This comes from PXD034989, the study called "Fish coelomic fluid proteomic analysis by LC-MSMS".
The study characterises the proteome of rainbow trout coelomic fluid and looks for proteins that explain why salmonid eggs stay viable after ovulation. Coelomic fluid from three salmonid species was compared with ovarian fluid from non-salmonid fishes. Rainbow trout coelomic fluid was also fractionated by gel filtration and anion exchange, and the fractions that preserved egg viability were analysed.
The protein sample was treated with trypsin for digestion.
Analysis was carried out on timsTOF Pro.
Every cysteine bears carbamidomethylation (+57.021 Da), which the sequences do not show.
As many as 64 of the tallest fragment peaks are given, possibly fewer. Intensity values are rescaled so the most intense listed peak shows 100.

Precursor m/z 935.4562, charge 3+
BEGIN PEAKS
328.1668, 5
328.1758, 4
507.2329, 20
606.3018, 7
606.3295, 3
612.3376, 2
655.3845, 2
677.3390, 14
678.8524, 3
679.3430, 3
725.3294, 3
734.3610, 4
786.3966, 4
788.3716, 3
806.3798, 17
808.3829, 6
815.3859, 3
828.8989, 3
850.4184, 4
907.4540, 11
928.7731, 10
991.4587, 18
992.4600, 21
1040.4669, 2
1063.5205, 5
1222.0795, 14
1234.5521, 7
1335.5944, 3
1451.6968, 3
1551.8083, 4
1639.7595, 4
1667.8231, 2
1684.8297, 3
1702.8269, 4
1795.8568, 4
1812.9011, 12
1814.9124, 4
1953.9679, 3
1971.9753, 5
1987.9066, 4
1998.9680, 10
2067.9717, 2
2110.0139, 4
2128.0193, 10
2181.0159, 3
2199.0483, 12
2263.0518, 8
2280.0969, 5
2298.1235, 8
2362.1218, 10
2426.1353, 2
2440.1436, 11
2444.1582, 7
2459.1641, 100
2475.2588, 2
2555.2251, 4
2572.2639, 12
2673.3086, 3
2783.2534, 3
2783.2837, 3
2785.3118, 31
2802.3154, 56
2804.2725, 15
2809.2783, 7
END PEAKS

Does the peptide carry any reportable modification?
Yes. Modification entry: oxidation on M22.

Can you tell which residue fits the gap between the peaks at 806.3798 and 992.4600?
The distance between the peaks is 186.0802, which fits the residue mass of tryptophan (W), 186.0793.

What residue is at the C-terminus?
Arginine [R].

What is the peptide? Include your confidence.
  MTLPVIATHYLDNTNQWEAVGM[+15.9949]QR (0.99)

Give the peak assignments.
y4 at 507.2329, y5 at 606.3018, y6 at 677.3390, y7 at 806.3798, y8 at 992.4600, y10 at 1234.5521, y12^2 at 725.3294, y19 at 2263.0518, y20 at 2362.1218, y21 at 2459.1641, y22 at 2572.2639, y23 at 2673.3086, b6 at 655.3845, b15 at 1684.8297, b16 at 1812.9011, b17 at 1998.9680, b18 at 2128.0193, b19 at 2199.0483, b20 at 2298.1235, y7-H2O at 788.3716, y22-NH3 at 2555.2251, b3-H2O at 328.1668, b15-NH3 at 1667.8231, b16-NH3 at 1795.8568, b18-H2O at 2110.0139, b20-H2O at 2280.0969

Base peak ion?
It is y21 at m/z 2459.1641: the last 21 residues (PVIATHYLDNTNQWEAVGMQR), charge 1+.

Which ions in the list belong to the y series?
y4, y5, y6, y7, y8, y10, y12, y19, y20, y21, y22 and y23.